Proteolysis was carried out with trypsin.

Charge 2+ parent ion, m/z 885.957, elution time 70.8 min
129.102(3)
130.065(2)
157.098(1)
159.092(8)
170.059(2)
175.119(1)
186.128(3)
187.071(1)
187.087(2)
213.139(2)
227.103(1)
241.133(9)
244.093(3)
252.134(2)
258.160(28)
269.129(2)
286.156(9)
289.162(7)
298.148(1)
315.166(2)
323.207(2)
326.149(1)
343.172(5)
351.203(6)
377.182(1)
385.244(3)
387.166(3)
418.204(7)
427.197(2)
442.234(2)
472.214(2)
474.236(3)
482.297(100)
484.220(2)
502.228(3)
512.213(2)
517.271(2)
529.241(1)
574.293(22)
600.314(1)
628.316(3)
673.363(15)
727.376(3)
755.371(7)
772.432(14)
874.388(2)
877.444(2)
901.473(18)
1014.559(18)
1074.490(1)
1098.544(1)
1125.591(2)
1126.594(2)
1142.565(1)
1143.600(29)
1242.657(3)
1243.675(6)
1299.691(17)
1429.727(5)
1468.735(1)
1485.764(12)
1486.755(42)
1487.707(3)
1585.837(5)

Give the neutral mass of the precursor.
Subtract 1.00728 from the m/z and multiply the result by 2: 1769.899 Da.

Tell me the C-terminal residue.
R = arginine.

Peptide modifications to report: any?
No, there is none to report.

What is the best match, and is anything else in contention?
WVGEGVELEVVGVEGGR
Assignment confidence: 99%

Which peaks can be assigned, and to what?
1143.600 is y11, 258.160 is a2, 574.293 is y6, 901.473 is y9, 1014.559 is y10, 1299.691 is y13, 673.363 is y7, 772.432 is y8, 1485.764 is y15, 286.156 is b2, 159.092 is imm. W, 418.204 is y4, 289.162 is y3, 244.093 is internal GEG, 129.102 is internal VG-CO, 517.271 is y5, 472.214 is b4, 1126.594 is y11-H2O M+1, 1125.591 is y11-H2O, 442.234 is y9-H2O 2+, 877.444 is prec-NH3 2+, 175.119 is y1, 1098.544 is b10, 157.098 is internal VG, 529.241 is b5, 1468.735 is y15-NH3, 187.071 is internal GE

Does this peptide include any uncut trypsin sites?
No site was missed.

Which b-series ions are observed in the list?
b2, b4, b5 and b10.